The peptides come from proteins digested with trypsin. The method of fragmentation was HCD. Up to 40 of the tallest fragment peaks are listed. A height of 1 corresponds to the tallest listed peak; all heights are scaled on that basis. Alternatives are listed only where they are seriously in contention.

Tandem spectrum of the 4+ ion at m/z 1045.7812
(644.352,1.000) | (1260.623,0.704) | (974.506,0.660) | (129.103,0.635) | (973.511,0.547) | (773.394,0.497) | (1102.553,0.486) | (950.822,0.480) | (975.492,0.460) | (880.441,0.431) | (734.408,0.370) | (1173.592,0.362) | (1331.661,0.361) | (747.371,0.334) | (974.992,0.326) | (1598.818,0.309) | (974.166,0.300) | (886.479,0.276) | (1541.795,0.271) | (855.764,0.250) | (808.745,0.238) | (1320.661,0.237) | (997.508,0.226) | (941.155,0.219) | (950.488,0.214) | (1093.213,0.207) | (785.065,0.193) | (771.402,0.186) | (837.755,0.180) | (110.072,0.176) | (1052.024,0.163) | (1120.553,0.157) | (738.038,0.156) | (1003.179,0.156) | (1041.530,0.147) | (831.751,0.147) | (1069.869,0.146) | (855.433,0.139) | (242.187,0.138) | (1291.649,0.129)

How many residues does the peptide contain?
Residue count: 39.

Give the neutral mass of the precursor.
4179.096 Da, i.e. (m/z − 1.00728) × 4.

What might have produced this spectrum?
  KLSYEIPTEEGGDRYPLPGHLASAGPLASAESLEPVSWR, 99%

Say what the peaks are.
{"H immonium": 110.072, "b2": 242.187, "y5": 644.352, "b6": 734.408, "b20+++": 747.371, "y14++": 771.402, "y6": 773.394, "b21+++": 785.065, "b22+++": 808.745, "b23+++": 837.755, "b25+++": 880.441, "y7": 886.479, "b27+++": 950.488, "b27+++ isotope": 950.822, "y8": 973.511, "b28+++": 974.166, "b28+++ isotope": 974.506, "b17++": 974.992, "b17++ isotope": 975.492, "y29+++": 997.508, "b29+++": 1003.179, "prec-NH3++++": 1041.530, "b19++": 1052.024, "b31+++": 1069.869, "y9": 1102.553, "b20++": 1120.553, "y10": 1173.592, "y11": 1260.623, "b24++": 1291.649, "y12": 1331.661, "y14": 1541.795, "y15": 1598.818}

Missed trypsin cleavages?
The number of missed sites is 2: after K1 and R14.

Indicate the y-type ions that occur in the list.
y5, y6, y7, y8, y9, y10, y11, y12, y14, y15 and y29.

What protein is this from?
Tensin-2 (TNS2, Q63HR2), residues 843 to 881.

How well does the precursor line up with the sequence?
Calculated m/z: 1045.7801; error: +1.1 ppm.